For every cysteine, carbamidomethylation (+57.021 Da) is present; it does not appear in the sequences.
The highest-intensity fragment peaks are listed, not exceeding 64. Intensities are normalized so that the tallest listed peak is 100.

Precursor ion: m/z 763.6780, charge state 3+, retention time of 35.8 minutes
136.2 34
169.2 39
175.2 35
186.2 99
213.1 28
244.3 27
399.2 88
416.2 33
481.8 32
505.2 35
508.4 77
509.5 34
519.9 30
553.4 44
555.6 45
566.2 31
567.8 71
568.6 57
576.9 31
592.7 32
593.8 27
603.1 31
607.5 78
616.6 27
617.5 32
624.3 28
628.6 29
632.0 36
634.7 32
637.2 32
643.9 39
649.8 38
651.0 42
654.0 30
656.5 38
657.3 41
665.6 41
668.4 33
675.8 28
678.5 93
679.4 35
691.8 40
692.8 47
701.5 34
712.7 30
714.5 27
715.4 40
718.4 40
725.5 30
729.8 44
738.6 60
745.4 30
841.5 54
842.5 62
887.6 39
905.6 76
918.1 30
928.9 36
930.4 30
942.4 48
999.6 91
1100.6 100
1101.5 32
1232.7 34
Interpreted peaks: imm. Y 136.2 | y1+ 175.2 | b2+ 186.2 | b4+ 416.2 | y4+ 508.4 | y4+ isotope 509.5 | y5+ 607.5 | y11++ 624.3 | y6+ 678.5 | y6+ isotope 679.4 | y13++ 738.6 | y7+ 841.5 | b18-H2O++ 918.1 | y9+ 999.6 | y10+ 1100.6 | y10+ isotope 1101.5
Sequence: GQETPGEDPMM(ox)TGTYAVAYVR [medium, 75%] or GQETPGEDPM(ox)MTGTYAVAYVR [very low, 20%]
The doubt is over which residue is modified.
Measured neutral mass: 2288.012 Da

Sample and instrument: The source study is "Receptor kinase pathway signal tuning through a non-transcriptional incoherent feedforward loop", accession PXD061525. The biological material was derived from Arabidopsis thaliana. Enzyme used for proteolysis: trypsin. Instrument: Orbitrap Fusion. MS2 resolution: low (0.5 m/z tolerance).